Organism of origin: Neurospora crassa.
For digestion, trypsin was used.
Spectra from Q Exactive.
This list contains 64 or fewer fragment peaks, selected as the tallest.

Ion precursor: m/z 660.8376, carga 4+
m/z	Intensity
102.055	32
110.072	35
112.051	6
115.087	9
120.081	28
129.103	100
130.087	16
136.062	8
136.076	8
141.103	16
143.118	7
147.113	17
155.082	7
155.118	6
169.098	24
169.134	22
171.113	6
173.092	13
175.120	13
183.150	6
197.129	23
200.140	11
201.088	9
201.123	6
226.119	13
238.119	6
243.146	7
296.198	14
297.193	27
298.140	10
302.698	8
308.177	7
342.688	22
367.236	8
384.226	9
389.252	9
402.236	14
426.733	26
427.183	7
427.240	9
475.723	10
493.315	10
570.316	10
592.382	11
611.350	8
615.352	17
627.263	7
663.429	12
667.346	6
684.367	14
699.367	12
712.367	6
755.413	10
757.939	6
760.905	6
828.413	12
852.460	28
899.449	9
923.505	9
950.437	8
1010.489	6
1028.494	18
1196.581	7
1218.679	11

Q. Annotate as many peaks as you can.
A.
y1	147.113
y3	389.252
y5	615.352
y5 2+	308.177
y8	950.437
y8 2+	475.723
b4	402.236
b7	699.367
b8	828.413
b9	899.449
b10	1028.494
b12	1196.581
b15 2+	760.905
y1-H2O	129.103
y1-NH3	130.087
y6-H3PO4	684.367
y6-H3PO4 2+	342.688
y7-H3PO4	755.413
y8-H3PO4	852.460
y8-H3PO4 2+	426.733
y9-H3PO4	923.505
y12-H3PO4	1218.679
y15-H3PO4 2+	757.939
b4-H2O	384.226
b10-H2O	1010.489
PVV internal	296.198
PAK internal	297.193
PAE internal	298.140
PVVA internal	367.236
PAEE internal	427.183
PAKPV internal	493.315
PAKPVV internal	592.382
PAEEAE internal	627.263
imm(E)	102.055

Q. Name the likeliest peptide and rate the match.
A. KTATPAEEAEPAKPVVAPAS[Phospho]PENKK (99%)

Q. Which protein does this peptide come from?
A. HMG box domain-containing protein (NCU03126, Q7SFW9), residues 267 to 291.

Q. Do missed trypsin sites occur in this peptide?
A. Missed cleavages: 2; C-terminal to K1 and K24.

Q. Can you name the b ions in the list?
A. b4, b7, b8, b9, b10, b12 and b15.

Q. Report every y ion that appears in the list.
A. y1, y3, y5 and y8.